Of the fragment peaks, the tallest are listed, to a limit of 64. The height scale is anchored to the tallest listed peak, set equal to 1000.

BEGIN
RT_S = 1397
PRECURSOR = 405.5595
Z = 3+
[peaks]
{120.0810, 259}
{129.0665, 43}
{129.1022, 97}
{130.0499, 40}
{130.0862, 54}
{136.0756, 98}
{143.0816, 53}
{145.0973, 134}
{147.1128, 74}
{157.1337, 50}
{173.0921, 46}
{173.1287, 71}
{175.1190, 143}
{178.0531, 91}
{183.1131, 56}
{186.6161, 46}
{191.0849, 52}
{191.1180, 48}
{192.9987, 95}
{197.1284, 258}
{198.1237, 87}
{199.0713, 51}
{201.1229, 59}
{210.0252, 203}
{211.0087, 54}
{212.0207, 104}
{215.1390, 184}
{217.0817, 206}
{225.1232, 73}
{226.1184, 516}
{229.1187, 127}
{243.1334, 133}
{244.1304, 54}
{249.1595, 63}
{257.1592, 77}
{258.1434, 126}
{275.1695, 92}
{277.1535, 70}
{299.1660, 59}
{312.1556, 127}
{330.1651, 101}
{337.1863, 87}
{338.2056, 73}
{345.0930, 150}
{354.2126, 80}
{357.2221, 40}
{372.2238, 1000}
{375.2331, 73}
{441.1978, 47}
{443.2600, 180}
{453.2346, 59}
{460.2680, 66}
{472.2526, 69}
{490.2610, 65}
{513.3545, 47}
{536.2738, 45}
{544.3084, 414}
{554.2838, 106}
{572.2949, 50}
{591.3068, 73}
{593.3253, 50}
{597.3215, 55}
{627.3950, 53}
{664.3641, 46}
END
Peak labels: 147.11 (y1), 275.17 (y2), 372.22 (y3), 186.62 (y3^2+), 443.26 (y4), 544.31 (y5), 243.13 (b2), 572.29 (b5), 129.10 (y1-H2O), 130.09 (y1-NH3), 257.16 (y2-H2O), 258.14 (y2-NH3), 354.21 (y3-H2O), 225.12 (b2-H2O), 338.21 (b3-H2O), 453.23 (b4-H2O), 554.28 (b5-H2O), 215.14 (a2), 312.16 (internal-LDT-H2O), 330.17 (internal-LDT)
Best candidate: ELLDTVTAPQK (firm)
Calculated monoisotopic mass: 1213.6554 Da | Share of listed intensity explained: 43% | Backbone bonds with an ion: 7 of 10 | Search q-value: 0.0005 | Measured neutral mass: 1213.657 Da

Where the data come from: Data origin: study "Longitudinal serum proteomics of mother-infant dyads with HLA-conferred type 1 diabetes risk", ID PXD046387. The sample under study is from Homo sapiens. Sample details: material: cord blood serum; clinical group: HLA-conferred type 1 diabetes risk; time: birth. Enzyme: trypsin. The spectra come from Q Exactive HF, and fragmentation was by HCD.